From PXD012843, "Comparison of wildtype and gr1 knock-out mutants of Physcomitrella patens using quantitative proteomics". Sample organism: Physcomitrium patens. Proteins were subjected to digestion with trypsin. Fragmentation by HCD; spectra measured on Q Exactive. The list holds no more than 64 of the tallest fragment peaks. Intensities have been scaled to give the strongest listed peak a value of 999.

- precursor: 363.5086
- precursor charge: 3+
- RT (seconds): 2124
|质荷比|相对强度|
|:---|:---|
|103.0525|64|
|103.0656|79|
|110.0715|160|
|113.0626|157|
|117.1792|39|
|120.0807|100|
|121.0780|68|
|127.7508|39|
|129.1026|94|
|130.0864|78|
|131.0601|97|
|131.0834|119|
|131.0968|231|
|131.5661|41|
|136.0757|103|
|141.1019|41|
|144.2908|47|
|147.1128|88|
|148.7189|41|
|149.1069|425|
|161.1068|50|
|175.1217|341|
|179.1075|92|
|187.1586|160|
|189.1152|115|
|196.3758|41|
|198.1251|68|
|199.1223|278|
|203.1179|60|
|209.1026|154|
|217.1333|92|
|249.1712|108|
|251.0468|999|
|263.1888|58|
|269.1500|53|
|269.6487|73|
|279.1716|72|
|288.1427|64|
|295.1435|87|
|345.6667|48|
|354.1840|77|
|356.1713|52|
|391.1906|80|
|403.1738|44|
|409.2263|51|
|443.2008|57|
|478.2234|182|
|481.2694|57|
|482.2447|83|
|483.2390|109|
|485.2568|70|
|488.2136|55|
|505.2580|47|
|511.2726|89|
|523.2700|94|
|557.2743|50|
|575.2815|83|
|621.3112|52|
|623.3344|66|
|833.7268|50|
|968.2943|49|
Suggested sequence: AHFSAPSSER - confident
PTMs: none
Error: -0.6 ppm
Intensity explained: 20%
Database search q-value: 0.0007
Measured neutral mass: 1087.504 Da
Residues whose order the peaks leave open: A1-H2, S8-E9
Peak assignments: 110.0715 = H immonium | 120.0807 = F immonium | 175.1217 = y(1) | 209.1026 = b(2) | 288.1427 = y(5)^2 | 356.1713 = b(3) | 391.1906 = y(3) | 443.2008 = b(4) | 478.2234 = y(4) | 557.2743 = y(5)-18 | 575.2815 = y(5)